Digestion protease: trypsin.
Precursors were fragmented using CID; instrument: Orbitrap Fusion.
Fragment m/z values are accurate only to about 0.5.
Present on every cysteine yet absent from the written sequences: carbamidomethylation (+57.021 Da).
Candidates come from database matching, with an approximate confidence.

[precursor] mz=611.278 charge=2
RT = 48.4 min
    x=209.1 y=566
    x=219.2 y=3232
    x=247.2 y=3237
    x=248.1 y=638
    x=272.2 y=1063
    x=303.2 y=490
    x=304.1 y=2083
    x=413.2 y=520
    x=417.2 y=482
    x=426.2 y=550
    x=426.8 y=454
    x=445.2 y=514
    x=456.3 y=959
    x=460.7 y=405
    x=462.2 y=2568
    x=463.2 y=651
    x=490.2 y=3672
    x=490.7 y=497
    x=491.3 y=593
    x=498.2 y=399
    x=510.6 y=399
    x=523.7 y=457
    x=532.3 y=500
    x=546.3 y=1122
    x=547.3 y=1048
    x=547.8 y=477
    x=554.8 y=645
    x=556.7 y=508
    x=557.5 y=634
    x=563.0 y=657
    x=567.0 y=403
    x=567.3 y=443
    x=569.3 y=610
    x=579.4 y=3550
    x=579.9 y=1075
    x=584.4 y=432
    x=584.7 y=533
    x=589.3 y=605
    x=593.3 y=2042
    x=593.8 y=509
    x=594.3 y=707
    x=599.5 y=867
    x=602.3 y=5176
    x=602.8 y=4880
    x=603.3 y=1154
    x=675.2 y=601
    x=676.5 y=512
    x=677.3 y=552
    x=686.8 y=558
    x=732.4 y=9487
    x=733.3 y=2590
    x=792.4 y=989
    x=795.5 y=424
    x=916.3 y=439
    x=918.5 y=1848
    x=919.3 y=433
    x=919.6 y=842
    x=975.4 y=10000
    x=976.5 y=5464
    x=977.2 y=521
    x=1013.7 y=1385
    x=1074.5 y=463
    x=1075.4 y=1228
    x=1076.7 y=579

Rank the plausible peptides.
- M[Oxidation]VGWGEENGVK [0.99]

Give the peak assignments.
y3 = 303.2; y4 = 417.2; y5 = 546.3; y7 = 732.4; y8 = 918.5; y9 = 975.4; y10 = 1074.5; b2 = 247.2; b3 = 304.1; b4 = 490.2; b5 = 547.3; b10 = 1075.4; a2 = 219.2; a4 = 462.2; p-H2O(2+) = 602.3; y7 13C = 733.3

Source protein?
Peptidase C1A papain C-terminal domain-containing protein (AB1Y20_006250, A0AB34J3G5), residues 303 to 313.

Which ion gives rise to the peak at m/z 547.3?
m/z 547.3 corresponds to b5, i.e. the first 5 residues (MVGWG), charge 1+.